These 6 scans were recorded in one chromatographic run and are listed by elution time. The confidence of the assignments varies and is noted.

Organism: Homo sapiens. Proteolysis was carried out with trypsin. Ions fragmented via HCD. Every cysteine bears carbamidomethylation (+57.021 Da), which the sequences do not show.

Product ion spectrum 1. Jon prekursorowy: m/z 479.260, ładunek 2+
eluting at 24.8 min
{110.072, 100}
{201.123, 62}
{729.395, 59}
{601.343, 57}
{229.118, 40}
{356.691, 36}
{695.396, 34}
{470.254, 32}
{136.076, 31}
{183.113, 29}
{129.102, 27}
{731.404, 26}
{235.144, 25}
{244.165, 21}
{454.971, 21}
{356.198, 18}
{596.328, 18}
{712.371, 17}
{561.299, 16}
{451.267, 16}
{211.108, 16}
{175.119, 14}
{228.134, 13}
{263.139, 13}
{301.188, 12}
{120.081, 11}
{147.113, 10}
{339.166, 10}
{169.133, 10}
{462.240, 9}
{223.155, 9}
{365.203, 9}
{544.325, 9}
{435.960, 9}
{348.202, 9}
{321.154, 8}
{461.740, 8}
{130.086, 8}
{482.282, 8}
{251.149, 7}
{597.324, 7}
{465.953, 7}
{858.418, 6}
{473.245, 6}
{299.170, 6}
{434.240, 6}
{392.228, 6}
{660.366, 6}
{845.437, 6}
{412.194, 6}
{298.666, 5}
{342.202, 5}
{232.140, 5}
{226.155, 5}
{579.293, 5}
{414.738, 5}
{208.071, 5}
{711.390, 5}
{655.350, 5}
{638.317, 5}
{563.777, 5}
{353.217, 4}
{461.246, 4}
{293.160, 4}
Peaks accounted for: {"147.113": "y1", "244.165": "y2", "301.188": "y3", "544.325": "y5", "601.343": "y6", "129.102": "y1-H2O", "130.086": "y1-NH3", "226.155": "y2-H2O", "339.166": "b3-H2O", "470.254": "precursor-H2O++"}
Possible peptides:
1. (ac)-GEKGSRGPK (confidence 95%)
Bond coverage: 5 of 8
Organism: Homo sapiens

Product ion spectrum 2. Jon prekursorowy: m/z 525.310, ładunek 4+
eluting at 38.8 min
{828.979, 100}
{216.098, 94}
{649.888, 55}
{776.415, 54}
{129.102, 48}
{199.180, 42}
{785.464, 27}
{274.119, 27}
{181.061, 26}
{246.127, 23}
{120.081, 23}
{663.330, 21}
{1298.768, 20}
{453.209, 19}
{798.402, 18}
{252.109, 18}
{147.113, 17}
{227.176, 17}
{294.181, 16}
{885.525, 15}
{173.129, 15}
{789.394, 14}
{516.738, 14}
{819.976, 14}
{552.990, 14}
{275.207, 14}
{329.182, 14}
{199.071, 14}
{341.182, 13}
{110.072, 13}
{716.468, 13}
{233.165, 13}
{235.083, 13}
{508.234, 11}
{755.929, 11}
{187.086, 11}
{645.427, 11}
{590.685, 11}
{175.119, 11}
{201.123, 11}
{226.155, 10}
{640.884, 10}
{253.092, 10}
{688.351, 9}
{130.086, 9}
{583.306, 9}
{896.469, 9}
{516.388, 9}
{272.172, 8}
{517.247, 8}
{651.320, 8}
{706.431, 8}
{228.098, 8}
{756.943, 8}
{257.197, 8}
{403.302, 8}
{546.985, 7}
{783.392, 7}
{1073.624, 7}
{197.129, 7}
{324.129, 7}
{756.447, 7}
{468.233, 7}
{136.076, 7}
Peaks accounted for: {"147.113": "y1", "275.207": "y2", "403.302": "y3", "516.388": "y4", "645.427": "y5", "716.468": "y6", "1073.624": "y9", "1298.768": "y11", "649.888": "y11++", "706.431": "y12++", "785.464": "y14++", "828.979": "y15++", "552.990": "y15+++", "885.525": "y16++", "590.685": "y16+++", "216.098": "b2", "329.182": "b3", "129.102": "y1-H2O", "130.086": "y1-NH3", "257.197": "y2-H2O", "640.884": "y11-H2O++", "819.976": "y15-H2O++", "199.071": "b2-NH3", "173.129": "int LS-CO", "199.180": "int IL-CO", "201.123": "int LS", "226.155": "int PK", "227.176": "int IL", "341.182": "int PKD", "583.306": "int PKDEL"}
Possible peptides:
1. SQILSGTLPKDELAELKKK (confidence 99%)
Bond coverage: 13 of 18
Organism: Homo sapiens

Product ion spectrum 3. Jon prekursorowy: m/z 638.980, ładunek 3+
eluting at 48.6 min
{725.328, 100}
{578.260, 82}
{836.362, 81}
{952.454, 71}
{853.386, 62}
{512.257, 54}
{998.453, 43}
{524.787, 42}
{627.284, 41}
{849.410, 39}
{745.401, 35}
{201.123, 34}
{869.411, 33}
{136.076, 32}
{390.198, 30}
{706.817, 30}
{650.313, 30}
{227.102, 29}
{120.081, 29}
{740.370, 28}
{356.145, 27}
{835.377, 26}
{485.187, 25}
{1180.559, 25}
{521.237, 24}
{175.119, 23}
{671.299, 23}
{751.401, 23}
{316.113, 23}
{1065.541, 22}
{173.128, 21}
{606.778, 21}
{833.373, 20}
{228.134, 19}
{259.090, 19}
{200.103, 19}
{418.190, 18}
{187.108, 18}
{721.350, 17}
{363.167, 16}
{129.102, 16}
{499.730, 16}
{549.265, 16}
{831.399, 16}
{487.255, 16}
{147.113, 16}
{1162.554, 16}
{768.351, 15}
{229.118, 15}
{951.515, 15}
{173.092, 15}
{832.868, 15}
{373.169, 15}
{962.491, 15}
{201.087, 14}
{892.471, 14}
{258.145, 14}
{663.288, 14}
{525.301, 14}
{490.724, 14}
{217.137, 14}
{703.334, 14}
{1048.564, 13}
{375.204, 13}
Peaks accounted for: {"147.113": "y1", "390.198": "y3", "521.237": "y4", "578.260": "y5", "725.328": "y6", "363.167": "y6++", "853.386": "y7", "952.454": "y8", "1065.541": "y9", "201.123": "b2", "487.255": "b5", "650.313": "b6", "721.350": "b7", "849.410": "b8", "962.491": "b9", "129.102": "y1-H2O", "258.145": "y2-H2O", "373.169": "y3-NH3", "835.377": "y7-H2O", "836.362": "y7-NH3", "418.190": "y7-H2O++", "703.334": "b7-H2O", "831.399": "b8-H2O", "173.128": "a2", "200.103": "int AQ", "228.134": "int VQ", "375.204": "int VQF", "120.081": "immonium F", "136.076": "immonium Y"}
Possible peptides:
1. VTQSAYAQIVQFGMNEK as its M+1 isotope (confidence 90%)
Bond coverage: 12 of 16
Organism: Homo sapiens

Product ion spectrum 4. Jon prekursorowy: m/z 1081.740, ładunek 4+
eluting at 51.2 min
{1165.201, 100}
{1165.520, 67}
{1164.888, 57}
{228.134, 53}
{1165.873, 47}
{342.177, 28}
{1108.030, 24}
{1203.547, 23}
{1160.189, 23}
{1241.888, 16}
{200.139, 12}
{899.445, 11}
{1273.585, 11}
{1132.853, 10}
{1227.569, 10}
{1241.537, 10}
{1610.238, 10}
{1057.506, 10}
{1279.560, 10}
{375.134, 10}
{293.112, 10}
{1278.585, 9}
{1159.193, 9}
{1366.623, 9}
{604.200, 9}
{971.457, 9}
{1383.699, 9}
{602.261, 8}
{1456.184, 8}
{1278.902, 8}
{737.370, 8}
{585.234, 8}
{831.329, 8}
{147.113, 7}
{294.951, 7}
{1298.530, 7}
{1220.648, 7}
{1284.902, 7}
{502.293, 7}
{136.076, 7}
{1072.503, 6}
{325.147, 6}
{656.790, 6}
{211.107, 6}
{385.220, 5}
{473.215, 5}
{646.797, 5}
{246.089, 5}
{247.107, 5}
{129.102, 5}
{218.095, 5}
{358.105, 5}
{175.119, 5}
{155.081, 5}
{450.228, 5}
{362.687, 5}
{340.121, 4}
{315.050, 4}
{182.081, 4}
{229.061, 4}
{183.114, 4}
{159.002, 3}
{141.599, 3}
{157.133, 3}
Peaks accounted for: {"147.113": "y1", "502.293": "y4", "899.445": "y7", "450.228": "y7++", "1108.030": "y19++", "1164.888": "y30+++", "228.134": "b2", "342.177": "b3", "473.215": "b4", "602.261": "b5", "831.329": "b7", "129.102": "y1-H2O", "385.220": "y3-H2O", "211.107": "b2-NH3", "325.147": "b3-NH3", "585.234": "b5-NH3", "200.139": "a2", "375.134": "int NME", "136.076": "immonium Y"}
Possible peptides:
1. NLNMENDPNNEEIDEVTHPNGNYDTELQALHEMVQQK as its M+1 isotope (confidence 80%)

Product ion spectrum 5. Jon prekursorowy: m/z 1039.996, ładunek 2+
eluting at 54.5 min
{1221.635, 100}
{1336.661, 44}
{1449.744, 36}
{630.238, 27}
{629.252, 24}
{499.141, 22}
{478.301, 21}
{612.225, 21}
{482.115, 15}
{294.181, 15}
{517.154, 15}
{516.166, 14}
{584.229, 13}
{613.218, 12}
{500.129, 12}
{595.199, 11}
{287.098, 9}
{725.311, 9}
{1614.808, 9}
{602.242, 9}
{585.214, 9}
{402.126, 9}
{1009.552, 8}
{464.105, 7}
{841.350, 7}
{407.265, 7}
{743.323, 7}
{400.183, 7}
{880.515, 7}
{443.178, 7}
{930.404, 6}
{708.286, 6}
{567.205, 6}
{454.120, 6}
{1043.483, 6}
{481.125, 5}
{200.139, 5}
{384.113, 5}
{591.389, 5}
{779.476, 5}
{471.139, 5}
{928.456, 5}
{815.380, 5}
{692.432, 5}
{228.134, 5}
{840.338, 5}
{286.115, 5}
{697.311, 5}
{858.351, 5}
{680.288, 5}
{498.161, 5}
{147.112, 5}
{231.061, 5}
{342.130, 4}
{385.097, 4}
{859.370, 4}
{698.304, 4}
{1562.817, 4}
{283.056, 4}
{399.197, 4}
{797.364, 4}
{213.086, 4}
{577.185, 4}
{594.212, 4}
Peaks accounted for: {"147.112": "y1", "294.181": "y2", "407.265": "y3", "478.301": "y4", "591.389": "y5", "692.432": "y6", "779.476": "y7", "880.515": "y8", "1009.552": "y9", "1221.635": "y11", "1336.661": "y12", "1449.744": "y13", "1562.817": "y14", "231.061": "b2", "402.126": "b4", "517.154": "b5", "630.238": "b6", "743.323": "b7", "858.351": "b8", "384.113": "b4-H2O", "385.097": "b4-NH3", "499.141": "b5-H2O", "500.129": "b5-NH3", "612.225": "b6-H2O", "613.218": "b6-NH3", "725.311": "b7-H2O", "840.338": "b8-H2O", "602.242": "a6", "213.086": "int DP", "287.098": "int DNG", "342.130": "int PDE", "400.183": "int NGN(deam)I", "443.178": "int PDET"}
Possible peptides:
1. DDNGN(deam)ILDPDETSTIALFK (confidence 50%)
2. DDN(deam)GNILDPDETSTIALFK (confidence 50%)
Organism: Homo sapiens

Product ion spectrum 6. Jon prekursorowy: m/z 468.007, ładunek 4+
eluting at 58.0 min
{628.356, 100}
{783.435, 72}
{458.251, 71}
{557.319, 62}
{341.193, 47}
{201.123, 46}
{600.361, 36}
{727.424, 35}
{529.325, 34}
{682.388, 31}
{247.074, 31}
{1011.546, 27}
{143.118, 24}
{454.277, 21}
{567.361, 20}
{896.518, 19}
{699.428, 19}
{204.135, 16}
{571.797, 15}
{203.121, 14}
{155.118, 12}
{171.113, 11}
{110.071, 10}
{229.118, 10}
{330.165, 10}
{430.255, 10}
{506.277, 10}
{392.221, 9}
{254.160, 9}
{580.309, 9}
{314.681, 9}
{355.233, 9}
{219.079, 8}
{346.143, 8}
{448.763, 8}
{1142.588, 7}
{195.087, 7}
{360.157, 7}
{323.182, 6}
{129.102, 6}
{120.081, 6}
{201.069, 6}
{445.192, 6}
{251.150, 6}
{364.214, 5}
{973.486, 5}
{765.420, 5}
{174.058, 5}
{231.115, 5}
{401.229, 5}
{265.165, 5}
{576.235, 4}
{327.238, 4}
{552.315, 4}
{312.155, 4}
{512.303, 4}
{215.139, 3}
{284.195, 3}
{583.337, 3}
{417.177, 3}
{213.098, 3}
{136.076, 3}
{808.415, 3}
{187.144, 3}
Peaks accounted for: {"204.135": "y2", "341.193": "y3", "454.277": "y4", "567.361": "y5", "682.388": "y6", "783.435": "y7", "392.221": "y7++", "896.518": "y8", "448.763": "y8++", "1011.546": "y9", "506.277": "y9++", "1142.588": "y10", "571.797": "y10++", "254.160": "b2", "401.229": "b3", "458.251": "b4", "557.319": "b5", "628.356": "b6", "314.681": "b6++", "727.424": "b7", "364.214": "b7++", "973.486": "b9", "129.102": "y1-H2O", "323.182": "y3-H2O", "765.420": "y7-H2O", "430.255": "a4", "529.325": "a5", "600.361": "a6", "699.428": "a7", "143.118": "int VA-CO", "171.113": "int VA", "187.144": "int IT-CO", "195.087": "int HG", "201.123": "int DI-CO", "203.121": "int VM-CO", "215.139": "int IT", "219.079": "int MD-CO", "229.118": "int DI", "231.115": "int VM", "247.074": "int MD", "251.150": "int IH", "312.155": "int DIT-H2O", "330.165": "int DIT", "346.143": "int VMD", "360.157": "int MDI", "417.177": "int AVMD", "445.192": "int DITD", "110.071": "immonium H", "120.081": "immonium F"}
Possible peptides:
1. RPFGVAVMDITDIIHGK (confidence 99%)
Bond coverage: 14 of 16
Organism: Homo sapiens